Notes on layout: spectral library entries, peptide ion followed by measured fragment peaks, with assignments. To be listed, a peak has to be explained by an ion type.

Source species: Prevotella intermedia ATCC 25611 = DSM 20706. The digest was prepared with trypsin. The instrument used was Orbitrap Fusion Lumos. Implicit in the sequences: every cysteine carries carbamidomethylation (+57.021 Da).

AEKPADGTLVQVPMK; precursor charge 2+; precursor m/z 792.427
[129.102,1000] "y1-H2O+"
[130.086,15] "y1-NH3+"
[147.113,92] "y1+"
[173.092,46] "a2+"
[201.087,37] "b2+"
[278.153,34] "y2+"
[284.125,43] "PAD internal"
[297.192,16] "KPA internal"
[311.172,27] "b3-H2O+"
[327.203,11] "VQV internal"
[329.181,28] "b3+"
[341.146,11] "PADG internal"
[357.195,22] "y3-H2O+"
[371.229,16] "GTLV internal"
[375.206,445] "y3+"
[412.219,21] "KPAD internal"
[426.234,13] "b4+"
[442.193,35] "PADGT internal"
[474.275,75] "y4+"
[497.271,28] "b5+"
[555.278,54] "PADGTL internal"
[585.308,19] "y5-NH3+"
[602.333,56] "y5+"
[612.299,37] "b6+"
[619.333,12] "y12-H2O++"
[628.340,50] "y12++"
[628.841,67] "y12++ 13C"
[683.380,24] "y13-H2O++"
[684.378,25] "y6-NH3+"
[692.387,98] "y13++"
[692.888,113] "y13++ 13C"
[701.403,43] "y6+"
[814.485,31] "y7+"
[972.554,99] "y9+"
[982.521,21] "b10+"
[983.523,21] "b10+ 13C"
[1087.579,60] "y10+"
[1110.577,34] "b11+"
[1111.581,36] "b11+ 13C"
[1158.618,68] "y11+"
[1192.632,21] "b12-NH3+"
[1209.649,39] "b12+"
[1210.645,42] "b12+ 13C"
[1237.661,14] "y12-H2O+"
[1238.661,17] "y12-H2O+ 13C"
[1255.670,351] "y12+"
[1256.673,378] "y12+ 13C"
Estimated confidence: high